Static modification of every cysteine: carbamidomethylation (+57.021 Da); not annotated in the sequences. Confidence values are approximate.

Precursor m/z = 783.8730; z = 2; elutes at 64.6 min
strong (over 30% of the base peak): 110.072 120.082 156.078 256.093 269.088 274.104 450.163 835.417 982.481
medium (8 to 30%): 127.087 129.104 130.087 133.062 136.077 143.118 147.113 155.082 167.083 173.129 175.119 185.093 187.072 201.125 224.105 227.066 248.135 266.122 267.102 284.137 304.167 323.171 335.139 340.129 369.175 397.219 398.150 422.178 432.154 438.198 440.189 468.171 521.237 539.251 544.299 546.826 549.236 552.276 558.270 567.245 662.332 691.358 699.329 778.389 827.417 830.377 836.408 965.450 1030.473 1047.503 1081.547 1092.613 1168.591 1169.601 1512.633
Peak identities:
156.078 y1 +H
284.137 y2 +Q
397.219 y3 +L
544.299 y4 +F
691.358 y5 +F
778.389 y6 +S
835.417 y7 +G
982.481 y8 +F
1081.547 y9 +V
1168.591 y10 +S
965.450 y8-NH3
227.066 b2-H2O
468.171 b5-H2O
567.245 b6-H2O
274.104 a3
127.087 internal-GP-CO
155.082 internal-GP
167.083 internal-PS-H2O
185.093 internal-PS
304.167 internal-VFG
110.072 immonium H
120.082 immonium F
1169.601 y10 13C
Match: EDGPSVFGSFFLQH (high)
Mods: none | Chemical formula: C73H99N17O22 | Precursor mass error: +10.5 ppm | Matched intensity: 47% | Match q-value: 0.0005 | Source protein: Leucine-rich PPR motif-containing protein, mitochondrial (LRPPRC, P42704) | Precursor neutral mass: 1565.731 Da | Specificity: one end was not made by the enzyme | Order not shown by the fragments: E1-P4

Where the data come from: Source species: Homo sapiens. The protein sample was treated with trypsin for digestion. Spectra were recorded on Q Exactive HF using HCD fragmentation.